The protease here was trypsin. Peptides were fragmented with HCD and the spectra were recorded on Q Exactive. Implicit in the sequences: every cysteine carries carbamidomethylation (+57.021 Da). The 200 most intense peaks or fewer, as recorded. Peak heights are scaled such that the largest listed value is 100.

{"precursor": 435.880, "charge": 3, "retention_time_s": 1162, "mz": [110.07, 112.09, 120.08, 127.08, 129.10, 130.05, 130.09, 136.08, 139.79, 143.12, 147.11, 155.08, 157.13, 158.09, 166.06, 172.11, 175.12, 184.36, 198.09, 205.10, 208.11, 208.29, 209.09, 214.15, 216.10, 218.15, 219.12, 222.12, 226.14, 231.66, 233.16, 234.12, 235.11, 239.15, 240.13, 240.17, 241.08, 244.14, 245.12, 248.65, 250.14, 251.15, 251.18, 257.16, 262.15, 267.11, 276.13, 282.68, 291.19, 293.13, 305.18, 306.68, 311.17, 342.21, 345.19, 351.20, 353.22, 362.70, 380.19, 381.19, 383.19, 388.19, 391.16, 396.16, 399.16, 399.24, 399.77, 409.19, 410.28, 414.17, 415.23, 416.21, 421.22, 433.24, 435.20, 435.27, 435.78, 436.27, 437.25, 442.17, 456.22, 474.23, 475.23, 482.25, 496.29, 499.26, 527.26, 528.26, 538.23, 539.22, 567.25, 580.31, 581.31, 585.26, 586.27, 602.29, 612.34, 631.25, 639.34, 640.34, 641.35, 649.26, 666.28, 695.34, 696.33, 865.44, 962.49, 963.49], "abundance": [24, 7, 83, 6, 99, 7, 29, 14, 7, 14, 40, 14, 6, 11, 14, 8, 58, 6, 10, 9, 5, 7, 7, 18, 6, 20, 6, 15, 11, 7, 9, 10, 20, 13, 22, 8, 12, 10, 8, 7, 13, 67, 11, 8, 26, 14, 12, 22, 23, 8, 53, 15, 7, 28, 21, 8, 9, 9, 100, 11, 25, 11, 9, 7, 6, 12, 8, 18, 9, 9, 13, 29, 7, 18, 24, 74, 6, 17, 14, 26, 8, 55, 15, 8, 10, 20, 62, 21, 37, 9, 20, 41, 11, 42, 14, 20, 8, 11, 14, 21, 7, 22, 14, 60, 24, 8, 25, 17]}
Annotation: 175.12 [y1]; 262.15 [y2]; 409.19 [y3]; 205.10 [y3++]; 538.23 [y4]; 666.28 [y5]; 251.15 [b2]; 380.19 [b3]; 527.26 [b4]; 640.34 [b5]; 158.09 [y1-NH3]; 244.14 [y2-H2O]; 245.12 [y2-NH3]; 345.19 [y3-CH4SO]; 474.23 [y4-CH4SO]; 602.29 [y5-CH4SO]; 649.26 [y5-NH3]; 499.26 [a4]; 396.16 [int(HEF-H2O)]; 414.17 [int(HEF)]; 110.07 [immonium H]; 112.09 [immonium R-NH3]; 120.08 [immonium F]; 381.19 [b3 isotope]; 475.23 [y4-CH4SO isotope]; 528.26 [b4 isotope]; 641.35 [b5 isotope]
Candidate sequences: {"IHEFLQEM[+15.9949]SR": "99%"}
Mods: oxidation on M8 | Theoretical neutral mass: 1304.6183 Da | Bond coverage: 8 of 9 | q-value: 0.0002